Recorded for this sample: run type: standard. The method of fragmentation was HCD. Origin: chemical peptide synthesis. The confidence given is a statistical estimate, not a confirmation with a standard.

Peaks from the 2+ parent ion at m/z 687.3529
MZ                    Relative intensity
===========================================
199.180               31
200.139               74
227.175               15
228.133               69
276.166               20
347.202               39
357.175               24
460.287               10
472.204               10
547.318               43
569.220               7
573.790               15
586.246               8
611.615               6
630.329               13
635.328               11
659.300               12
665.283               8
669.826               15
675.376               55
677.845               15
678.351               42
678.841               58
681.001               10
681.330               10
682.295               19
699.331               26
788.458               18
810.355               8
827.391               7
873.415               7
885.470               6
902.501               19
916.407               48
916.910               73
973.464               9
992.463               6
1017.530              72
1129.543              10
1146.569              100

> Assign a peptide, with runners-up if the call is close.
NLEDNLQSLATR
ID confidence: 99%

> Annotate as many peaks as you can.
mz,ion
200.14,a2
228.13,b2
276.17,y2
347.20,y3
357.18,b3
460.29,y4
472.20,b4
547.32,y5
569.22,b5-NH3
573.79,y10++
586.25,b5
630.33,y11++
675.38,y6
678.35,parent-H2O++
678.84,parent-NH3++
682.30,b6-NH3
699.33,b6
788.46,y7
810.36,b7-NH3
827.39,b7
885.47,y8-NH3
902.50,y8
1017.53,y9
1129.54,y10-NH3
1146.57,y10

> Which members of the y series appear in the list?
y2, y3, y4, y5, y6, y7, y8, y9, y10 and y11.

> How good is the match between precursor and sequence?
With a calculated m/z of 687.3546, the error comes to -2.5 ppm.

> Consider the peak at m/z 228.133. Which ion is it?
m/z 228.133, ion b2, the first 2 residues (NL), charge 1+.